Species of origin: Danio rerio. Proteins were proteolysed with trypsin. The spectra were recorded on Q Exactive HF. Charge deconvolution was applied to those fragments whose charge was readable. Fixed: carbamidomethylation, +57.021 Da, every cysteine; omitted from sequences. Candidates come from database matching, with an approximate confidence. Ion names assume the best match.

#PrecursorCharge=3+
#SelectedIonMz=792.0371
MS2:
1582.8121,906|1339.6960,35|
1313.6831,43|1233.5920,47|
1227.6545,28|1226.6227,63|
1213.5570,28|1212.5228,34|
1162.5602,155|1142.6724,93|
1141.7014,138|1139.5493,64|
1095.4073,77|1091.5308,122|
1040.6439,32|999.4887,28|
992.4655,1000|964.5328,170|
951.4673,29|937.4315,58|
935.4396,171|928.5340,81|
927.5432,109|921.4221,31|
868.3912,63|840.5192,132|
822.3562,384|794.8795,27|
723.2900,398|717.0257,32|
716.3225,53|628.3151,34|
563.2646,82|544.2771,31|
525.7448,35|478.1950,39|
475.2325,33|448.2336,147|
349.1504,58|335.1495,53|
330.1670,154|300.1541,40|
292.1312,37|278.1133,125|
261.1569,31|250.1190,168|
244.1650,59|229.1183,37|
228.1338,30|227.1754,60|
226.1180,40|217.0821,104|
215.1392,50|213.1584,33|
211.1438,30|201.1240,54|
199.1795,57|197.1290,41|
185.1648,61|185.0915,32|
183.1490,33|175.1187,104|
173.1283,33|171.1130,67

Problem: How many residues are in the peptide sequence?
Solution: 20 residues long.

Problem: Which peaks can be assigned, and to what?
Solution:
m/z 175.12: y1 +R
m/z 335.15: y2 +C
m/z 448.23: y3 +L
m/z 563.26: y4 +D
m/z 723.29: y5 +C
m/z 822.36: y6 +V
m/z 935.44: y7 +L
m/z 992.47: y8 +G
m/z 1091.53: y9 +V
m/z 1162.56: y10 +A
m/z 1233.59: y11 +A
m/z 278.11: b2 +NY
m/z 349.15: b3 +A
m/z 478.20: b4 +E
m/z 868.39: b7 +YQV
m/z 1212.52: b10 +CLA
m/z 794.88: y14-17^2+
m/z 250.12: a2
m/z 171.11: internal AV
m/z 185.16: internal LV-28
m/z 201.12: internal DL-28
m/z 213.16: internal LV
m/z 228.13: internal QV
m/z 229.12: internal DL
m/z 292.13: internal YQ

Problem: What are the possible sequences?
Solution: NYAEYQVCLAAVGLVCDLCR (prob. 99%)

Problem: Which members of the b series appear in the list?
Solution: b2, b3, b4, b7 and b10.